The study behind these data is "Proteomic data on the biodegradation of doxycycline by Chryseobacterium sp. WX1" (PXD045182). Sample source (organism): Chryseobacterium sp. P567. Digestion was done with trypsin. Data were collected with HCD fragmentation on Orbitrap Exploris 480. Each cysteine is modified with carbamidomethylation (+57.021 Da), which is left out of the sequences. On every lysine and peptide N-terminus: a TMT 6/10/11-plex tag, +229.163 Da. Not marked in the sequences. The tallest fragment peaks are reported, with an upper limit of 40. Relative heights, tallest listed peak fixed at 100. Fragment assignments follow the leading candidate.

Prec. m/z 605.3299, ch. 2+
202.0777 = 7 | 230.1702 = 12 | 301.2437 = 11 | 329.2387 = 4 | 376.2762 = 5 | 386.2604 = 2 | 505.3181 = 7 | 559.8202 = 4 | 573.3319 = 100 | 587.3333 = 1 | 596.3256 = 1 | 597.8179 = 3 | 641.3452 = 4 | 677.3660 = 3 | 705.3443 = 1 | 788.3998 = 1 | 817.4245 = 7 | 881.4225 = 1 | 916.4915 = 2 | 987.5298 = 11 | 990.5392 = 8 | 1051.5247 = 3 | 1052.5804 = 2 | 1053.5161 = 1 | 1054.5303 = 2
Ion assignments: 376.2762 y1+ +K | 505.3181 y2+ +E | 677.3660 y4+ +GD | 881.4225 y6+ +GM[Oxidation] | 329.2387 b1+ +V | 386.2604 b2+ +G | 705.3443 b5+ +M[Oxidation]GD | 817.4245 y6-CH4SO+ | 641.3452 b5-CH4SO+ | 301.2437 a1+ | 573.3319 parent-CH4SO++ | 596.3256 parent-H2O++ | 230.1702 tag ion
Best match: VGM[Oxidation]GDEK (confidence 90%)
Modified residues: oxidation on M3; Molecular formula: C45[13C]8H90N10[15N]2O17S; Calculated mass: 1208.6477 Da; Bonds covered: 5 of 6; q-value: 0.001; Precursor neutral mass: 1208.645 Da; Peptide ends: one end was not made by the enzyme; Order not fixed by the main ion series: G4-D5